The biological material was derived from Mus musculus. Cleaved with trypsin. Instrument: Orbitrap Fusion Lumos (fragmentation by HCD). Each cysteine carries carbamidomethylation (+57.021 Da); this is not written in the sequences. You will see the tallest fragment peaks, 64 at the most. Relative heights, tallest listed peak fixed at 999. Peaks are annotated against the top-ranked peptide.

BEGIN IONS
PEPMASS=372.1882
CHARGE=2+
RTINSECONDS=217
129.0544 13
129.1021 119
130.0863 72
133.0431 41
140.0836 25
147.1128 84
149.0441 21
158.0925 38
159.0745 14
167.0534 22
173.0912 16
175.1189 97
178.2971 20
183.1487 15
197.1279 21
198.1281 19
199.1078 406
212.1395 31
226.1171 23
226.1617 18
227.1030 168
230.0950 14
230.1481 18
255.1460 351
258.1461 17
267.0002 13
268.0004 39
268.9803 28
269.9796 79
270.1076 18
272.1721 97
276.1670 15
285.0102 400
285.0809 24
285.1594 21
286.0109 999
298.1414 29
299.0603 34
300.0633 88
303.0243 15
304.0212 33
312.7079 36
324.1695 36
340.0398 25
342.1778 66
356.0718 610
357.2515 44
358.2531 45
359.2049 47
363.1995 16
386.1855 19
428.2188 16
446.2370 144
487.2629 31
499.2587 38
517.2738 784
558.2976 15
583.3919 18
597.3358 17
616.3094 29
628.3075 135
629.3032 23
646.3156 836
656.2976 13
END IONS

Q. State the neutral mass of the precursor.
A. Taking the proton mass 1.00728 off the m/z and then multiplying by 2 gives 742.362 Da.

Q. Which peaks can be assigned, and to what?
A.
- y1+, 175.12
- y2+, 272.17
- y3+, 359.20
- y4+, 446.24
- y5+, 517.27
- y6+, 646.32
- b2+, 227.10
- b3+, 298.14
- y1-NH3+, 158.09
- y2-NH3+, 255.15
- y3-NH3+, 342.18
- y5-H2O+, 499.26
- y6-H2O+, 628.31
- a2+, 199.11

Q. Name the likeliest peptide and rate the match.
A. PEASSPR
Certainty: very strong

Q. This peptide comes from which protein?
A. Monoglyceride lipase (Mgll, O35678), residues 2 to 8; number of other genes with the same peptide: 1.

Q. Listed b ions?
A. b2 and b3.

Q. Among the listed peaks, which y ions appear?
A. y1, y2, y3, y4, y5 and y6.

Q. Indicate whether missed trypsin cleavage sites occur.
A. It has none.